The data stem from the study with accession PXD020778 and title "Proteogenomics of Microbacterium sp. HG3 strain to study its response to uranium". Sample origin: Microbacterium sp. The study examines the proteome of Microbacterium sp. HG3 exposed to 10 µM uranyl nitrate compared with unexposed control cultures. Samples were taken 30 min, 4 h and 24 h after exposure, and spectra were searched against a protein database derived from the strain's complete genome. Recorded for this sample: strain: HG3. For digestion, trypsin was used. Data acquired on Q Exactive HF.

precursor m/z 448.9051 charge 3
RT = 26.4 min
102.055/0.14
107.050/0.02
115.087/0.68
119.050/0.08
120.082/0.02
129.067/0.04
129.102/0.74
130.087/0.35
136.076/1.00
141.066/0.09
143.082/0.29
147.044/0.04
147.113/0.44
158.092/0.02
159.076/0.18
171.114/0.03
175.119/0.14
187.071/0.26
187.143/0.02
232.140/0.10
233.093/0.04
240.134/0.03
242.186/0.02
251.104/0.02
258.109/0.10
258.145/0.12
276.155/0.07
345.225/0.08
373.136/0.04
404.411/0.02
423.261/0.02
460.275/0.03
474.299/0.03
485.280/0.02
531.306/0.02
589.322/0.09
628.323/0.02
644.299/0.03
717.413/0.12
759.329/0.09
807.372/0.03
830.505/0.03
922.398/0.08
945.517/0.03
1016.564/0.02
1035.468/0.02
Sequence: AAGEADIKEAIEK
Assignment confidence: 70%
Runners-up: AAGEADLKEAIEK (30%)
Neutral mass: 1343.693 Da
Matched peaks (best match):
- 129.102: y1-H2O
- 115.087: a2
- 147.113: y1
- 130.087: y1-NH3
- 143.082: b2
- 102.055: immonium E
- 717.413: y6
- 258.145: y2-H2O
- 258.109: internal AGE
- 589.322: y5
- 276.155: y2
- 373.136: internal GEAD
- 945.517: y8
- 830.505: y7
- 460.275: y4
- 1016.564: y9